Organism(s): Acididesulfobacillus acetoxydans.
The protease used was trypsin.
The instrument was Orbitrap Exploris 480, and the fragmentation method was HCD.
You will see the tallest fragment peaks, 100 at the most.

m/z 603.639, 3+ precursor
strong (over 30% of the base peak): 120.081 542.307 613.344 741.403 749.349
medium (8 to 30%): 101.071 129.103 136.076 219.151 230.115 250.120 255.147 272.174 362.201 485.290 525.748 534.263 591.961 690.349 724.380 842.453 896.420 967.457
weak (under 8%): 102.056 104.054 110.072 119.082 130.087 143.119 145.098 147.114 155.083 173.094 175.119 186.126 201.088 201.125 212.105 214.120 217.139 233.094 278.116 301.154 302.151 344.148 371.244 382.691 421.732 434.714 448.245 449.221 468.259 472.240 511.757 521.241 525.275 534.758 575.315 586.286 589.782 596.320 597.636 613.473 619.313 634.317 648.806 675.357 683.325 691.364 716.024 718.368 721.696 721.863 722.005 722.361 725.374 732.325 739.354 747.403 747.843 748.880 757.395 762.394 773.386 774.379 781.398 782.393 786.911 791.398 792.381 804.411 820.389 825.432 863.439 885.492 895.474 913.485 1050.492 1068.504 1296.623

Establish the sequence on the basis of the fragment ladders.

For the precursor at m/z 603.639 in charge state 3+, the neutral mass is 1807.895 Da.

In the y series, reading runs from the C-terminus and begins at water plus a proton (19.018):
y1 175.119: +156.101 = R
y2 272.174: +97.055 = P
y3 371.244: +99.070 = V
y4 485.290: +114.046 = N
y5 542.307: +57.017 = G
y6 613.344: +71.037 = A
y7 741.403: +128.059 = Q
y8 842.453: +101.050 = T
y9 913.485: +71.032 = A
From the final y ion to the whole peptide (MH+): 895.42 = an unresolved gap

From the N-terminus, the b series, with one proton (1.007) as its origin:
b2 278.116: +277.109 = a gap that may be N + Y (this step gives no order)
b4 521.241: +243.125 = a gap that may be D + K, or R + S (this step gives no order)
b5 634.317: +113.076 = L/I
b6 749.349: +115.032 = D
b7 896.420: +147.071 = F
b8 967.457: +71.037 = A
b9 1068.504: +101.047 = T

Together the steps give [gap 277.109][gap 243.125]LDFATQAGNVPR, with each open stretch written as its mass. I and L are not distinguished.

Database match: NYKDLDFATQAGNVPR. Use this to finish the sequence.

Gap 277.109 -> NY (277.106)
Gap 243.125 -> KD (243.122)
Peptide mass: 1807.885 Da (calculated).

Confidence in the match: 0.99
Peak labels: 175.119 [y1]; 272.174 [y2]; 371.244 [y3]; 186.126 [y3 2+]; 485.290 [y4]; 542.307 [y5]; 613.344 [y6]; 741.403 [y7]; 842.453 [y8]; 421.732 [y8 2+]; 913.485 [y9]; 278.116 [b2]; 521.241 [b4]; 634.317 [b5]; 749.349 [b6]; 896.420 [b7]; 967.457 [b8]; 1068.504 [b9]; 534.758 [b9 2+]; 255.147 [y2-NH3]; 468.259 [y4-NH3]; 525.275 [y5-NH3]; 596.320 [y6-NH3]; 724.380 [y7-NH3]; 825.432 [y8-NH3]; 895.474 [y9-H2O]; 448.245 [y9-H2O 2+]; 757.395 [y14-H2O 2+]; 732.325 [b6-NH3]; 1050.492 [b9-H2O]; 525.748 [b9-H2O 2+]; 589.782 [b10-H2O 2+]; 250.120 [a2]; 597.636 [prec-H2O 3+]; 145.098 [AT-CO internal]; 155.083 [AT-H2O internal]; 173.094 [AT internal]; 212.105 [TQ-H2O internal]; 214.120 [NV internal]; 230.115 [TQ internal]; 301.154 [ATQ internal]; 344.148 [DLD internal]; 472.240 [KDLD internal]; 101.071 [imm Q]; 120.081 [imm F]; 136.076 [imm Y]